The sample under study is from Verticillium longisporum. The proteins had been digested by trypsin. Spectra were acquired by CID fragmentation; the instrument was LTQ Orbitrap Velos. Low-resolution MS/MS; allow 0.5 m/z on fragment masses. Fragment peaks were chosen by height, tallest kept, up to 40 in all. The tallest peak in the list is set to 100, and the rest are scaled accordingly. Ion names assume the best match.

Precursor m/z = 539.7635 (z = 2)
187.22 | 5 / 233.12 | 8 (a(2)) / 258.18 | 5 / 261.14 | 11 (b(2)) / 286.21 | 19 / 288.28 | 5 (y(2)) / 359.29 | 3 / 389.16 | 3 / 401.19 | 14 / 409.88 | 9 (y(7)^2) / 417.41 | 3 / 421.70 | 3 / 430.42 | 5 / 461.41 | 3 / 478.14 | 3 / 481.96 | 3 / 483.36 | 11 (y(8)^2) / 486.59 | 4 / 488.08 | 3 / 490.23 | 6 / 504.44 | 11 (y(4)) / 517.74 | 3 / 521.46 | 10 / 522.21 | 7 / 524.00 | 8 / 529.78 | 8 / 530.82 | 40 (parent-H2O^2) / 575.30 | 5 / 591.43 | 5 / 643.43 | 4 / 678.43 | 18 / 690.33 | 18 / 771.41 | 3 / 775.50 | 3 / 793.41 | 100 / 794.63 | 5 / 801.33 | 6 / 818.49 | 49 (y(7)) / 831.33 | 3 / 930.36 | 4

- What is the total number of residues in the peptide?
  9 residues long.

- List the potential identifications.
  LM[Oxidation]NEAESLR (very strong)

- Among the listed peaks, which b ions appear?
  b2.

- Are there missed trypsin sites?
  None.

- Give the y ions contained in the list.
  y2, y4, y7 and y8.

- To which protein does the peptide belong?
  ALIX V-shaped domain-containing protein (BN1708_000200, A0A0G4KD21), residues 55 to 63; the same sequence is also encoded elsewhere (other genes: 5).